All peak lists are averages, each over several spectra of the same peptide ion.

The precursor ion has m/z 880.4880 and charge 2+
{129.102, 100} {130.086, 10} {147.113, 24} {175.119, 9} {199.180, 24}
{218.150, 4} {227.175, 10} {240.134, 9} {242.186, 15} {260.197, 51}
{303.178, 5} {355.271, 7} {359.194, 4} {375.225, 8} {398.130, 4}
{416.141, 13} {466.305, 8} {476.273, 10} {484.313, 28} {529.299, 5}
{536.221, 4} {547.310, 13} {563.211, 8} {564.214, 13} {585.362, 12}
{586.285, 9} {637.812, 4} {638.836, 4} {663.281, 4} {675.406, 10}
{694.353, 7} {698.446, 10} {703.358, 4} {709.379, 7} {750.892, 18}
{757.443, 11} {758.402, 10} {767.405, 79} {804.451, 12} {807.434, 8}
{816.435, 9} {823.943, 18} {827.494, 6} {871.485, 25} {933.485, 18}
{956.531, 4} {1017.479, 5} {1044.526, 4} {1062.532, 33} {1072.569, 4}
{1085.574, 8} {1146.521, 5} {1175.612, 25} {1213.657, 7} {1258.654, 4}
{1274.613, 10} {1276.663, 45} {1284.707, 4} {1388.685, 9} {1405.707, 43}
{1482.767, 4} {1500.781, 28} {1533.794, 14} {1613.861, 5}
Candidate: LLKETLEEEKATDIK
Estimated probability: 0.99
PTMs: none
Chemical formula: C77H134N18O28
Calculated monoisotopic mass: 1758.9615 Da
Explained intensity: 85%
Cleavages seen: 14 of 14
Organism: Escherichia coli
Order not shown by the fragments: none
What each peak is: 129.10 (y1-H2O), 130.09 (y1-NH3), 147.11 (y1), 199.18 (a2), 227.18 (b2), 242.19 (y2-H2O), 260.20 (y2), 355.27 (b3), 359.19 (internal KET), 375.23 (y3), 466.31 (b4-H2O), 476.27 (y4), 484.31 (b4), 529.30 (y5-H2O), 547.31 (y5), 585.36 (b5), 638.84 (y11^2), 675.41 (y6), 694.35 (y12-H2O^2), 698.45 (b6), 703.36 (y12^2), 750.89 (b13^2), 758.40 (y13-H2O^2), 767.41 (y13^2), 804.45 (y7), 807.43 (b14^2), 823.94 (y14^2), 827.49 (b7), 871.49 (precursor-H2O^2), 933.49 (y8), 956.53 (b8), 1044.53 (y9-H2O), 1062.53 (y9), 1085.57 (b9), 1175.61 (y10), 1213.66 (b10), 1258.65 (y11-H2O), 1276.66 (y11), 1284.71 (b11), 1388.69 (y12-NH3), 1405.71 (y12), 1482.77 (b13-H2O), 1500.78 (b13), 1533.79 (y13), 1613.86 (b14)

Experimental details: The sample was sourced from Escherichia coli. Peptide fragmentation: HCD.